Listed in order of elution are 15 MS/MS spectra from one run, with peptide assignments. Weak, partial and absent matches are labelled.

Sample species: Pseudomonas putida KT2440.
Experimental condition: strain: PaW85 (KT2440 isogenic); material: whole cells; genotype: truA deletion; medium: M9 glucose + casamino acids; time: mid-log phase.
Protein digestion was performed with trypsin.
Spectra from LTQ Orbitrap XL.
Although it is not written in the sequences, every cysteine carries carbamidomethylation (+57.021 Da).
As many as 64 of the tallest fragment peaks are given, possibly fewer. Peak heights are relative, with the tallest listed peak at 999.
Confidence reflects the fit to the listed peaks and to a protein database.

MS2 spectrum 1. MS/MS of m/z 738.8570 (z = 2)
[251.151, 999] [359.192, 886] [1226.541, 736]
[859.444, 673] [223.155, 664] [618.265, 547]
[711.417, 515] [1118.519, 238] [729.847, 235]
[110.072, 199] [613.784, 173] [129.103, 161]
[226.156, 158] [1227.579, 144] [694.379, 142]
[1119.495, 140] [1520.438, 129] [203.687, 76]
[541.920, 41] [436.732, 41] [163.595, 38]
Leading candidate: HLHDDPSTSKPKD - fairly high, 90%
Ions assigned: 359.192 y3 +PKD, 859.444 y8, 1226.541 y11 +HDD, 613.784 y11(2+), 251.151 b2 +HL, 618.265 b5 +HDD, 1118.519 b10, 223.155 a2, 729.847 precursor-18(2+), 226.156 internal KP, 110.072 imm. H

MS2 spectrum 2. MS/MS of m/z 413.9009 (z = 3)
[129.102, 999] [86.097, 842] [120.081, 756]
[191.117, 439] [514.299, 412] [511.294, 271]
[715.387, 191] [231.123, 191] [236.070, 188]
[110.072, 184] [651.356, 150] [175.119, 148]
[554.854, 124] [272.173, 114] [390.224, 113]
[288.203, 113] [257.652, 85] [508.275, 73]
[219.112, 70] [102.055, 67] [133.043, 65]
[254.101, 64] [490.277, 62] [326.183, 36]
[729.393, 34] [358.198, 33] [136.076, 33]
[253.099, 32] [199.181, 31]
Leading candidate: AFLEKHPELR - high, 99%
Ions assigned: 175.119 y1 +R, 288.203 y2 +L, 514.299 y4 +PE, 257.652 y4(2+), 651.356 y5 +H, 326.183 y5(2+), 511.294 y8(2+) +LEK, 390.224 y9(3+) +F, 219.112 b2 +AF, 191.117 a2, 86.097 imm. L/I, 102.055 imm. E, 110.072 imm. H, 120.081 imm. F

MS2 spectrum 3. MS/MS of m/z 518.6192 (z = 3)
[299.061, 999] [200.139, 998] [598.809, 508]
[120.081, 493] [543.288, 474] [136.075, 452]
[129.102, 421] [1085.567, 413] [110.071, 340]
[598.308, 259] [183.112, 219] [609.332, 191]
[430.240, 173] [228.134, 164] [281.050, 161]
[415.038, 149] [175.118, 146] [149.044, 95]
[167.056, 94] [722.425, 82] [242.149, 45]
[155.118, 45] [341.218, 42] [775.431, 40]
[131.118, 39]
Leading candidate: NLLQPEHLTVYAR - high, 99%
Ions assigned: 175.118 y1 +R, 609.332 y5, 722.425 y6 +L, 430.240 y7(2+) +H, 1085.567 y9 +PE, 543.288 y9(2+), 228.134 b2 +NL, 341.218 b3 +L, 598.308 y10-18(2+), 598.809 y10-17(2+), 200.139 a2, 242.149 internal LQ, 110.071 imm. H, 136.075 imm. Y

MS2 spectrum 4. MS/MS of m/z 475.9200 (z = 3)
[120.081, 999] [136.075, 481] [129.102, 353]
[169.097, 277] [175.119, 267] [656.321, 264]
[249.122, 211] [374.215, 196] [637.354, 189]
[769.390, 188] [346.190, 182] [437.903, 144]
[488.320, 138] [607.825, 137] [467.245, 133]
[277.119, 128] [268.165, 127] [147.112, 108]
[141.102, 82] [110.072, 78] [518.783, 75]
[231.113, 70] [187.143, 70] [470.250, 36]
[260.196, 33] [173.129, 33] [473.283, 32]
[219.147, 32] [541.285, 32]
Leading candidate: EFLPAVIDAAHSR - high, 99%
Ions assigned: 175.119 y1 +R, 470.250 y4 +AHS, 541.285 y5 +A, 656.321 y6 +D, 769.390 y7 +I, 518.783 y10(2+) +PAV, 346.190 y10(3+), 277.119 b2 +EF, 249.122 a2, 141.102 internal PA-28, 169.097 internal PA, 268.165 internal PAV, 110.072 imm. H, 120.081 imm. F

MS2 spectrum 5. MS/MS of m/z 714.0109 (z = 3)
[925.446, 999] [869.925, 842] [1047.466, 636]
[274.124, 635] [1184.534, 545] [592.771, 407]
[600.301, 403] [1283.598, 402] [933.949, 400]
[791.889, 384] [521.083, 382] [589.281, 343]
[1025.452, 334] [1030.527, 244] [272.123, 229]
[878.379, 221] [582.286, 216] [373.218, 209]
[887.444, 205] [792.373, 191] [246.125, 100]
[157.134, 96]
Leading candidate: LCQGVEAVVHCAGAVGNWGR - fairly high, 90%
Ions assigned: 589.281 y5, 887.444 y9, 1047.466 y10 +C, 1184.534 y11 +H, 592.771 y11(2+), 1283.598 y12 +V, 791.889 y15(2+) +EAV, 869.925 y17(2+) +GV, 933.949 y18(2+) +Q, 274.124 b2 +LC, 925.446 y18-17(2+), 246.125 a2

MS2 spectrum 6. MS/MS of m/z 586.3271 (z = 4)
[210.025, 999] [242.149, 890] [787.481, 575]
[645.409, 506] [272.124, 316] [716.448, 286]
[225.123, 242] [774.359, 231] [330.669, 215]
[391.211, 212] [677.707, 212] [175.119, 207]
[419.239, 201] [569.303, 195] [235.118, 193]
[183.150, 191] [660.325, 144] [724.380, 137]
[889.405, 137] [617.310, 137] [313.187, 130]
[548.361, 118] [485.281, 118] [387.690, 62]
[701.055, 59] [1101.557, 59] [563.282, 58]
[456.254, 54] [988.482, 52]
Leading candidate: LQAPLQGLAHLVLVDNPGHHGR - fairly high, 90%
Ions assigned: 175.119 y1 +R, 563.282 y5, 660.325 y6 +P, 330.669 y6(2+), 387.690 y7(2+) +N, 889.405 y8 +D, 988.482 y9 +V, 1101.557 y10 +L, 701.055 y20(3+), 242.149 b2 +LQ, 313.187 b3 +A, 225.123 b2-17
Probable co-eluting peptide: AAELAAPLFLR/2 at m/z 586.35, with 272.124 b3, 645.409 y5, 716.448 y6, 787.481 y7

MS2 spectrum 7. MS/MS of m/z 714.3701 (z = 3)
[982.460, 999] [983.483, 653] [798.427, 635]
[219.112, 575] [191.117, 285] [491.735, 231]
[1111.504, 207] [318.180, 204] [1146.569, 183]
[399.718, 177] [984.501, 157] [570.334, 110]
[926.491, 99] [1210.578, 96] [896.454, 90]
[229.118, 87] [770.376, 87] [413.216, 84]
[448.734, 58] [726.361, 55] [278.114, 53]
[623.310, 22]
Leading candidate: QMPGVNVVAVYGGAPMGPQLR - fairly high, 90%
Ions assigned: 570.334 y5, 798.427 y7 +PM, 399.718 y7(2+), 926.491 y9 +GA, 1146.569 y11 +YG, 726.361 b7, 896.454 b9 +VA, 278.114 internal YGG

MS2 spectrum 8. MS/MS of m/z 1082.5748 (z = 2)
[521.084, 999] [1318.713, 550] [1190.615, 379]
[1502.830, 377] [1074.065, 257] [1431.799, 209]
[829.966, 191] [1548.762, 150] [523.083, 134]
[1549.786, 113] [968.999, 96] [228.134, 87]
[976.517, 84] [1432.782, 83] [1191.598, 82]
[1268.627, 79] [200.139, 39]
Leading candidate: NLYDGVAIKDVNTALVMTAR - low, 45%; else NLYDGVALKDVNTALVMTAR - low, 45%
Ions assigned, assuming the first: 976.517 y9, 1190.615 y11 +DV, 1318.713 y12 +K, 1431.799 y13 +I, 1502.830 y14 +A, 829.966 y16(2+) +GV, 968.999 y18(2+) +YD, 228.134 b2 +NL, 200.139 a2, 1074.065 precursor-17(2+)

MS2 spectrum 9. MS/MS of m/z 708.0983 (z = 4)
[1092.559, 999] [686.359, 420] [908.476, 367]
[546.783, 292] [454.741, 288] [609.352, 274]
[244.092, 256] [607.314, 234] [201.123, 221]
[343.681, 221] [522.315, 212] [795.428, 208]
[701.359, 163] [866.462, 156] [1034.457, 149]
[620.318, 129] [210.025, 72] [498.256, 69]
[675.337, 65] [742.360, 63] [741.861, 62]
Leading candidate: SGTDSKVETELSLDQFPSPAELWHR - fairly high, 90%
Ions assigned: 498.256 y3 +WHR, 908.476 y7, 454.741 y7(2+), 1092.559 y9 +PS, 546.783 y9(2+), 620.318 y10(2+) +F, 741.861 y12(2+) +DQ, 675.337 b7, 1034.457 b10 +ETE, 201.123 internal LS, 244.092 internal DQ, 742.360 y12(2+) 13C

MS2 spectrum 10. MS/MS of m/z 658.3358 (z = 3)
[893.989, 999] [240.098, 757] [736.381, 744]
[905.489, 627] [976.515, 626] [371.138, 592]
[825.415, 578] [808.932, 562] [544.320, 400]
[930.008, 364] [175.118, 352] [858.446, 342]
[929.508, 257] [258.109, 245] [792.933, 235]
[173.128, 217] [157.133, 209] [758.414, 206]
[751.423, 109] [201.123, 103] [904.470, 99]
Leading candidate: EQMLSALSHAFVDGQALR - fairly high, 90%
Ions assigned: 175.118 y1 +R, 544.320 y5, 758.414 y7 +VD, 905.489 y8 +F, 976.515 y9 +A, 736.381 y14(2+), 792.933 y15(2+) +L, 858.446 y16(2+) +M, 258.109 b2 +EQ, 240.098 b2-18, 371.138 b3-18, 173.128 internal LS-28, 201.123 internal LS

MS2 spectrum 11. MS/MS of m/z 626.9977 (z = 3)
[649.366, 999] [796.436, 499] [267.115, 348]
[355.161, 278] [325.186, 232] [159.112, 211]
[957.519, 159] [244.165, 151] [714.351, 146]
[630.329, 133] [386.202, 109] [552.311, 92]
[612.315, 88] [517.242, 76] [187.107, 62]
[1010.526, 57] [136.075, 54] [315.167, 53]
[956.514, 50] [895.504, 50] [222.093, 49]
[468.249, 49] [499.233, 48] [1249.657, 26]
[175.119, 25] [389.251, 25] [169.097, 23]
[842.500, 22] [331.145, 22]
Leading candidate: SVQAMLPAADVFPYTIR - high, 99%
Ions assigned: 175.119 y1 +R, 389.251 y3 +TI, 552.311 y4 +Y, 649.366 y5 +P, 325.186 y5(2+), 796.436 y6 +F, 895.504 y7 +V, 1010.526 y8 +D, 1249.657 y11 +PAA, 187.107 b2 +SV, 315.167 b3 +Q, 386.202 b4 +A, 517.242 b5 +M, 630.329 b6 +L, 169.097 b2-18, 499.233 b5-18, 612.315 b6-18, 159.112 a2, 331.145 internal QAM, 355.161 internal PAAD, 136.075 imm. Y

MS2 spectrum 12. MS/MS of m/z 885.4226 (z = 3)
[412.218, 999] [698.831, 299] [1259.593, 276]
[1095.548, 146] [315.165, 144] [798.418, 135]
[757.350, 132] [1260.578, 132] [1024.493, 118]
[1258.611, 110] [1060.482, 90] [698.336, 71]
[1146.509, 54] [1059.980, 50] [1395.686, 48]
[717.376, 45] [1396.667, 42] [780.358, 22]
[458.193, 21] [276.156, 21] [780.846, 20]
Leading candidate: REGDIADEPYIHYAASMQALFEK - fairly high, 90%
Ions assigned: 276.156 y2 +EK, 1095.548 y10, 1258.611 y11 +Y, 1395.686 y12 +H, 698.336 y12(2+), 458.193 b4, 757.350 b7 +IAD, 1146.509 b10 +EPY, 1259.593 b11 +I, 1396.667 b12 +H, 698.831 b12(2+), 780.358 b13(2+) +Y, 1059.980 b19(2+), 1060.482 b19(2+) 13C

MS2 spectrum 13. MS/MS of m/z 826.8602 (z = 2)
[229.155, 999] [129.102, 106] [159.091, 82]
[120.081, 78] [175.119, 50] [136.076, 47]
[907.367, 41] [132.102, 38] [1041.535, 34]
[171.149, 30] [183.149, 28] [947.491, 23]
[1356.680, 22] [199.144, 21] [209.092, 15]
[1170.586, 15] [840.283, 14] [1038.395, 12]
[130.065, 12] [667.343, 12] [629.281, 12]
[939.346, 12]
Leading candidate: VVDADEYDMWAEPI - fairly high, 90%
Ions assigned: 132.102 y1 +I, 229.155 y2 +P, 199.144 b2 +VV, 629.281 b6, 907.367 b8 +YD, 171.149 a2, 136.076 imm. Y, 159.091 imm. W

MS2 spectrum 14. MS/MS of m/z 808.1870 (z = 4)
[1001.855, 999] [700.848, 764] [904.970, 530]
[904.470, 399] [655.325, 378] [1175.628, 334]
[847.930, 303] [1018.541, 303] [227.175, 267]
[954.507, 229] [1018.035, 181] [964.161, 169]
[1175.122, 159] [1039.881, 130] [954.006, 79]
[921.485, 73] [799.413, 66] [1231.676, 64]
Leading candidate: LLLEEREQLAQVLNIARDEDLLSQQHR - fairly high, 90%
Ions assigned: 655.325 y5, 847.930 y14(2+), 904.470 y15(2+) +L, 954.006 y16(2+) +V, 1018.035 y17(2+) +Q, 964.161 y24(3+), 1001.855 y25(3+) +L, 227.175 b2 +LL, 1175.122 b20(2+), 904.970 y15(2+) 13C, 1018.541 y17(2+) 13C, 1175.628 b20(2+) 13C

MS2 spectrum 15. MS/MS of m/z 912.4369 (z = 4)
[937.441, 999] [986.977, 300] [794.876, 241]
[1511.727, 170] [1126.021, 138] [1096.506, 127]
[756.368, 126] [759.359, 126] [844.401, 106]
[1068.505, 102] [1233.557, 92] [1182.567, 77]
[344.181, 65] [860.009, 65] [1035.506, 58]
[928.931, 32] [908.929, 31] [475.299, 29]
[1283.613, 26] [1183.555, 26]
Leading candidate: TELLDKGYDFTLDYVGEVAGNLHGGYNDDKTAR - fairly high, 90%
Ions assigned: 475.299 y4, 1096.506 y10, 1233.557 y11 +H, 759.359 y14(2+) +GNL, 794.876 y15(2+) +A, 908.929 y17(2+) +EV, 937.441 y18(2+) +G, 986.977 y19(2+) +V, 1068.505 y20(2+) +Y, 1126.021 y21(2+) +D, 344.181 b3 +TEL, 1035.506 b9, 1182.567 b10 +F, 1283.613 b11 +T, 1511.727 b13 +LD, 756.368 b13(2+), 928.931 y18-17(2+)